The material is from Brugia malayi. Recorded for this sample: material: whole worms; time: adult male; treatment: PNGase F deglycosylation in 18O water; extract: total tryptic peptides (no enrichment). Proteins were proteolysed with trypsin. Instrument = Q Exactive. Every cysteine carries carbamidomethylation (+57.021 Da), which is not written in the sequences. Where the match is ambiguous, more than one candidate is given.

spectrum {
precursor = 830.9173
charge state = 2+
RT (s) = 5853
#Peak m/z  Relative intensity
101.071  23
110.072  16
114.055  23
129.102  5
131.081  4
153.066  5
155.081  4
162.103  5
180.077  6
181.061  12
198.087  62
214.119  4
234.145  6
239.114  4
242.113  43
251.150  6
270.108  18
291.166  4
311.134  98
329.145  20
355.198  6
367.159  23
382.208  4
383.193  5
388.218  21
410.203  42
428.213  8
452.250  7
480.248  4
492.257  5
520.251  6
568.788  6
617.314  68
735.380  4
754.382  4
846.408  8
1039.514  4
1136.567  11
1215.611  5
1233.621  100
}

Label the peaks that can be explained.
y2+ +SK 234.145 | y3+ +G 291.166 | y4+ +P 388.218 | y7+ +HTQ 754.382 | y10+ +GDI 1039.514 | y11+ +P 1136.567 | y11++ 568.788 | y12+ +P 1233.621 | b1+ +(ac)-A 114.055 | b2+ +Q 242.113 | b3+ +S 329.145 | b4+ +V 428.213 | y1-H2O+ 129.102 | y12-H2O+ 1215.611 | b3-H2O+ 311.134 | b4-H2O+ 410.203 | a2+ 214.119 | int PG 155.081 | int HT 239.114 | int IH 251.150 | int PGD 270.108 | int PPGD 367.159 | int PGDI 383.193 | int PPGDI 480.248 | int PGDIH 520.251 | imm Q 101.071 | imm H 110.072

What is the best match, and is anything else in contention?
(ac)-AQSVPPGDIHTQPGSK (very high, 98%)

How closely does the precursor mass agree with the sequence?
The theoretical m/z is 830.9181, which gives an error of -1.0 ppm.

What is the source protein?
Major sperm protein (Bm5772, A0A0J9XNX3), residues 2 to 17.

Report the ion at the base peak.
m/z 1233.621 is labelled y12+, which refers to the last 12 residues (PPGDIHTQPGSK), charge 1+.